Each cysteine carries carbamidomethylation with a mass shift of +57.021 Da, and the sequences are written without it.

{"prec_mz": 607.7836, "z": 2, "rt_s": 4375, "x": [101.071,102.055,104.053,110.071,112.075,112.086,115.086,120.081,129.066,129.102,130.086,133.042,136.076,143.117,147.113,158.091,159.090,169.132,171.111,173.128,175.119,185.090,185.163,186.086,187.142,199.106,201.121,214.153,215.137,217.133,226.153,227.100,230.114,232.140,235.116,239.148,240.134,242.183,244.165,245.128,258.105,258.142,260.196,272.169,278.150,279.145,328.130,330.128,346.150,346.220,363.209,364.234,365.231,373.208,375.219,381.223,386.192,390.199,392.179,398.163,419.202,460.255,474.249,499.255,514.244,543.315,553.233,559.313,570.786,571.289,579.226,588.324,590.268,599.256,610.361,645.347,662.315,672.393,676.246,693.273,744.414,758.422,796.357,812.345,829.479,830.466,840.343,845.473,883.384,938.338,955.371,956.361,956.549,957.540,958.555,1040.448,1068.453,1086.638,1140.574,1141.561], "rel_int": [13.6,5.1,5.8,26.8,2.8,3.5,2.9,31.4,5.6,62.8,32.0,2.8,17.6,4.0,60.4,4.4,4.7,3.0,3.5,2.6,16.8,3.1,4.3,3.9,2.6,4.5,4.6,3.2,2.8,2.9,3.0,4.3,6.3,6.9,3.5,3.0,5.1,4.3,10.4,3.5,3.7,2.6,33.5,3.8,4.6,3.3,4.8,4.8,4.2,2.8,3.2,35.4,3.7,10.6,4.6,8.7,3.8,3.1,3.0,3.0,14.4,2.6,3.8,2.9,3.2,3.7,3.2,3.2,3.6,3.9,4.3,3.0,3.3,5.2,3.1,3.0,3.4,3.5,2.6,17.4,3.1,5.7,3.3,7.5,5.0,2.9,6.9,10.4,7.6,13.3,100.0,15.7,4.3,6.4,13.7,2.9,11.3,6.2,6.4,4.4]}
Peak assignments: 147.113 [y1]; 260.196 [y2]; 375.219 [y3]; 796.357 [y6]; 419.202 [b3]; 579.226 [b4]; 693.273 [b5]; 840.343 [b6]; 955.371 [b7]; 1068.453 [b8]; 129.102 [y1-H2O]; 130.086 [y1-NH3]; 242.183 [y2-H2O]; 1040.448 [y8-H2O]; 676.246 [b5-NH3]; 938.338 [b7-NH3]; 812.345 [a6]; 112.086 [imm. R-NH3]; 120.081 [imm. F]; 133.042 [imm. C(cam)]
Assignment: RFDCNFDLK, 99%
PTMs: only the fixed ones; Molecular formula: C53H79N15O16S; Calculated monoisotopic mass: 1213.5550 Da; Precursor error: -1.9 ppm; Matched intensity: 48%; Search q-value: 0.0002; Protein match: E3 ubiquitin-protein ligase RNF167 (Rnf167, Q91XF4)

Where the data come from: Sample origin: Mus musculus. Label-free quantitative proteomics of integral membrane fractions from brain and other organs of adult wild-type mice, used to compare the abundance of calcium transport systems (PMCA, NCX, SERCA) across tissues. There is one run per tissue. Recorded for this sample: genotype: wild type; material: intestine; extract: integral membrane fraction (carbonate-extracted); time: adult. Protease for the digest: trypsin.